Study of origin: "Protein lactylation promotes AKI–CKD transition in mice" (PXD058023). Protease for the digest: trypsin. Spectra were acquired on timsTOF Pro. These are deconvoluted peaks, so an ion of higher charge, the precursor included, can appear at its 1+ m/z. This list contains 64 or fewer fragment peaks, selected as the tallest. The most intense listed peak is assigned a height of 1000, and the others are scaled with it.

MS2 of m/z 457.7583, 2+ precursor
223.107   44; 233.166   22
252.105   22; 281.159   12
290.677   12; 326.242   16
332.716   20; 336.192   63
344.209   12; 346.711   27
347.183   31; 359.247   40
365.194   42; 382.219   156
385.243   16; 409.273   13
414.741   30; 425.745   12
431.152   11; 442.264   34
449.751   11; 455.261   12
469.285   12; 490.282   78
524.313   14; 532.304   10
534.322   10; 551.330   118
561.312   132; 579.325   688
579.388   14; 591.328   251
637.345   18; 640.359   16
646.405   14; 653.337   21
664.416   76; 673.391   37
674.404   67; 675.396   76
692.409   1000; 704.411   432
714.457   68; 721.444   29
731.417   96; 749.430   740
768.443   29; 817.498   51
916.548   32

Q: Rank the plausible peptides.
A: HNLK(hib)LGF (90%)

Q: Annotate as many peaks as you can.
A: [(223.107, "y2"), (281.159, "b4-H2O²⁺"), (336.192, "y3"), (346.711, "b5²⁺"), (347.183, "b3-H2O"), (365.194, "b3"), (385.243, "int K(hib)LG"), (442.264, "int NLK(hib)"), (551.330, "a4"), (561.312, "b4-H2O"), (579.325, "b4"), (664.416, "a5"), (674.404, "b5-H2O"), (692.409, "b5"), (731.417, "b6-H2O"), (749.430, "b6")]